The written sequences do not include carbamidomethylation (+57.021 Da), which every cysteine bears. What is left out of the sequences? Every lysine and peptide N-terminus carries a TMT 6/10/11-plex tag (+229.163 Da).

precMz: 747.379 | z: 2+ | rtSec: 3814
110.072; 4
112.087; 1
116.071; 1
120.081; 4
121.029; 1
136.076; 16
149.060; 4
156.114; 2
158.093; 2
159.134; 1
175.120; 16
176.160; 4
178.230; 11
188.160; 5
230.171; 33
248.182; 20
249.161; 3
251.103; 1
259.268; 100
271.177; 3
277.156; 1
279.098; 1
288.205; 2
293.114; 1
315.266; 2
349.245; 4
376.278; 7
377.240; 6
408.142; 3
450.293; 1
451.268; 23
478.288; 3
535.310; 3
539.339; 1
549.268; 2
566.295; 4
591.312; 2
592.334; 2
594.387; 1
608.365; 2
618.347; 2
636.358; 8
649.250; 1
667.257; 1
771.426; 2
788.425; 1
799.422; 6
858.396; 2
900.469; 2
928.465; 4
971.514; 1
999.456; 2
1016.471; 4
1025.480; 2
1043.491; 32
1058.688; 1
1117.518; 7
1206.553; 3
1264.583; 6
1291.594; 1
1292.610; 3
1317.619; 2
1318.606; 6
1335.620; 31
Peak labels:
112.087 → Imm-R-NH3
120.081 → Imm-F
136.076 → Imm-Y
158.093 → y1-NH3
175.120 → y1
230.171 → cleaved tag
271.177 → y2-NH3
288.205 → y2
349.245 → a1
377.240 → b1
408.142 → int YED
450.293 → a2
451.268 → y3
478.288 → b2
535.310 → b3
549.268 → y4-NH3
566.295 → y4
608.365 → a4
618.347 → b4-H2O
636.358 → b4
771.426 → a5
799.422 → b5
858.396 → y6
900.469 → a6
928.465 → b6
1016.471 → y8
1025.480 → b7-H2O
1043.491 → b7
1117.518 → y9
1206.553 → b8
Candidate: FTGTYEDYLR
Probability: 99%
PTMs: only the fixed ones | Calculated mass: 1492.7401 Da | Cleavages seen: 9 of 9 | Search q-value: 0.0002 | From protein: D-alanyl-D-alanine carboxypeptidase DacF (dacF, P38422) | Protein positions: 195-204 | Organism: Bacillus subtilis | Precursor neutral mass: 1492.743 Da | Order not fixed by the main ion series: none

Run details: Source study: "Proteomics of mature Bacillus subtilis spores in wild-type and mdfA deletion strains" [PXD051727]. The specimen is from Bacillus subtilis PY79. The sample: strain: PY79; material: mature spores; extract: high pH reversed-phase peptide fraction; fraction: 7. Peptides were produced with trypsin as the protease. Tandem mass spectra were obtained on Orbitrap Fusion.